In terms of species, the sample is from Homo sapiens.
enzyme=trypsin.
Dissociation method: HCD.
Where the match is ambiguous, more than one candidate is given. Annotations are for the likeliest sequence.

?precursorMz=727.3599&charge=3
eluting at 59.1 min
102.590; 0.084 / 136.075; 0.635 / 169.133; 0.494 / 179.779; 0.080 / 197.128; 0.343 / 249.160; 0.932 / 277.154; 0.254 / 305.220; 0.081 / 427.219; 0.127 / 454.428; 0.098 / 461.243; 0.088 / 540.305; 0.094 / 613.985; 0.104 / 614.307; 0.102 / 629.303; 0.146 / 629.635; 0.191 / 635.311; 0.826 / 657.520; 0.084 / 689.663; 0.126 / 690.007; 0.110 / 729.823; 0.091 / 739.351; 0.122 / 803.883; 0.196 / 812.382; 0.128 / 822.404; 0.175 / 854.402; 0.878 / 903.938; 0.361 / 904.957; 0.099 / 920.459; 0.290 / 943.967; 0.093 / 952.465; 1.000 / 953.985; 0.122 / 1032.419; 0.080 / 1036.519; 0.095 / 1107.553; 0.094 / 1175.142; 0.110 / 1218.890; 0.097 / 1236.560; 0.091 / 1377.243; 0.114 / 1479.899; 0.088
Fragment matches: 136.075 imm(Y), 169.133 internal PV-CO, 197.128 internal PV, 249.160 a2, 277.154 b2, 427.219 internal PVTE, 461.243 y4, 540.305 internal PVTEI, 635.311 y16+++, 689.663 y17+++, 739.351 y12++, 803.883 y13++, 822.404 y14-CH4SO++, 854.402 y14++, 903.938 y15++, 920.459 y16-CH4SO++, 943.967 y16-NH3++, 952.465 y16++, 1236.560 y10
Putative peptide: IYPVTEIQEAHKYM[Oxidation]EANK (very likely, 90%)
Modified residues: oxidation on M14; Chemical formula: C97H150N24O31S; Order not fixed by the main ion series: I7-Q8, E9-M14, E15-K18